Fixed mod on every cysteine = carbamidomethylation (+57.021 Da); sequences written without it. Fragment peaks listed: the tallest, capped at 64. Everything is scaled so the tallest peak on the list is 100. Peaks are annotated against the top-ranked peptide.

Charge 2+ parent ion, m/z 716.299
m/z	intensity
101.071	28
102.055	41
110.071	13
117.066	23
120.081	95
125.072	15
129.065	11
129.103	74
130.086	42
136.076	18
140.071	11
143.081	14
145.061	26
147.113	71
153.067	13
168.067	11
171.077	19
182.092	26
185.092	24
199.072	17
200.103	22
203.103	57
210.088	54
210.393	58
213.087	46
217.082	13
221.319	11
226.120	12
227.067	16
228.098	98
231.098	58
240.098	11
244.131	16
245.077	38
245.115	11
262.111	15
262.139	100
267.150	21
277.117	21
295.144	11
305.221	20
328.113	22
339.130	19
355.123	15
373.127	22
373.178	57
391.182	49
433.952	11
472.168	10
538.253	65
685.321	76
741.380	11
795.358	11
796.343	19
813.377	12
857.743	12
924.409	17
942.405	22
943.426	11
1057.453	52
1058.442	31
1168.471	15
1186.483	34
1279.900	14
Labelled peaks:
- y1, 147.113
- y2, 262.139
- y3, 391.182
- y4, 538.253
- y5, 685.321
- y6, 813.377
- y8, 1057.453
- y9, 1186.483
- b2, 145.061
- y1-H2O, 129.103
- y1-NH3, 130.086
- y2-H2O, 244.131
- y2-NH3, 245.115
- y3-H2O, 373.178
- y6-H2O, 795.358
- y6-NH3, 796.343
- y7-H2O, 924.409
- y9-H2O, 1168.471
- b3-H2O, 228.098
- b5-H2O, 472.168
- a2, 117.066
- internal-TE-CO, 203.103
- internal-TE-H2O, 213.087
- internal-ED-CO, 217.082
- internal-ED-H2O, 227.067
- internal-TE, 231.098
- internal-ED, 245.077
- internal-FF-CO, 267.150
- internal-FE, 277.117
- internal-FF, 295.144
- imm(Q), 101.071
- imm(E), 102.055
- imm(F), 120.081
Best match: GSTEDEQFFEDK (99%)
Mods: none
Formula: C61H86N14O26
Calculated monoisotopic mass: 1430.5838 Da
Share of listed intensity explained: 69%
Source protein: Isocitrate lyase (iclB, Q0K9J7)
Location: 417-428
Protein's organism: Cupriavidus necator
Measured neutral mass: 1430.583 Da
Order not fixed by the main ion series: G1-S2, D5-E6

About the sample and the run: The sample was obtained from Cupriavidus necator H16. The digest was prepared with trypsin. Mass spectrometer used: Q Exactive HF. Note that fragments of known charge are reported as if singly charged.